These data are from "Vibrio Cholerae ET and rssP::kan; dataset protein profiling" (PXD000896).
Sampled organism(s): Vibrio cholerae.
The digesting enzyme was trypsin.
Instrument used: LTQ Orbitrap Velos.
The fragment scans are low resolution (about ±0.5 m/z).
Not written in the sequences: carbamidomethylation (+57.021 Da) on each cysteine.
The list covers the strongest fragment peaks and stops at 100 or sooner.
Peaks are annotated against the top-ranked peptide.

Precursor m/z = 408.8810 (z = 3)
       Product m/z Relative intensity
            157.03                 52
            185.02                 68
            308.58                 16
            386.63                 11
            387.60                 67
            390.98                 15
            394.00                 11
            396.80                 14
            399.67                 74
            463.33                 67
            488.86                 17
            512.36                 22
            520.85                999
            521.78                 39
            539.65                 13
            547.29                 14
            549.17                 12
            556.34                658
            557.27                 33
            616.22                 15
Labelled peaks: 157.03 [a2], 185.02 [b2], 463.33 [y7++], 520.85 [y8++], 556.34 [y9++]
Proposed peptide: LADNM[+15.9949]IKFEK, probable
Monoisotopic mass: 1223.6220 Da | Mass error: -0.7 ppm | Matched intensity: 83% | Bonds covered: 3 of 9 | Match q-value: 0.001 | Protein match: Negative regulator of flagellin synthesis (VC_2204, Q9KQ03) | Protein positions: 93-102 | Organism: Vibrio cholerae | Order not shown by the fragments: N4-K10